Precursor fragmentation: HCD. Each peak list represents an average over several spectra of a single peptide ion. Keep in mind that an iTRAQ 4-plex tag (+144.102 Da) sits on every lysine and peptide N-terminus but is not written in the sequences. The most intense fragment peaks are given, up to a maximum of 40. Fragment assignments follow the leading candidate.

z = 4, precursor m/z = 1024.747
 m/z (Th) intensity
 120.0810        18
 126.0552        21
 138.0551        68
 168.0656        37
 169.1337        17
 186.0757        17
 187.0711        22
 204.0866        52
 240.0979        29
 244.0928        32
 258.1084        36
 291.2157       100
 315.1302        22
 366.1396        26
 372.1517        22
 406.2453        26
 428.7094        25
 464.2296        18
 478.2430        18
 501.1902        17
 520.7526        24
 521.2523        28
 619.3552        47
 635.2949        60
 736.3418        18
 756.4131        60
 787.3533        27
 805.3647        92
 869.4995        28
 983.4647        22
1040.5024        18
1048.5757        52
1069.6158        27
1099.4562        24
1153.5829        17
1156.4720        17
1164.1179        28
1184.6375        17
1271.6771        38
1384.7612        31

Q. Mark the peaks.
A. 187.0711 is GE internal | 240.0979 is EQ-H2O internal | 244.0928 is GGE internal | 258.1084 is EQ internal | 291.2157 is y1 | 315.1302 is GEQ internal | 372.1517 is GGEQ internal | 406.2453 is y2 | 464.2296 is b3 | 521.2523 is b4 | 619.3552 is y4 | 635.2949 is b5 | 736.3418 is b6 | 756.4131 is y5 | 805.3647 is b7-H3PO4 | 869.4995 is y6 | 1048.5757 is y18 2+ | 1069.6158 is y8 | 1099.4562 is b9 | 1164.1179 is y21 2+ | 1184.6375 is y9 | 1271.6771 is y10 | 1384.7612 is y11

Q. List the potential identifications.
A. TSMGNTS(ph)PVGIGGEQEGSSPTATLEVLSDSLLHNVDK
Confidence in the match: confident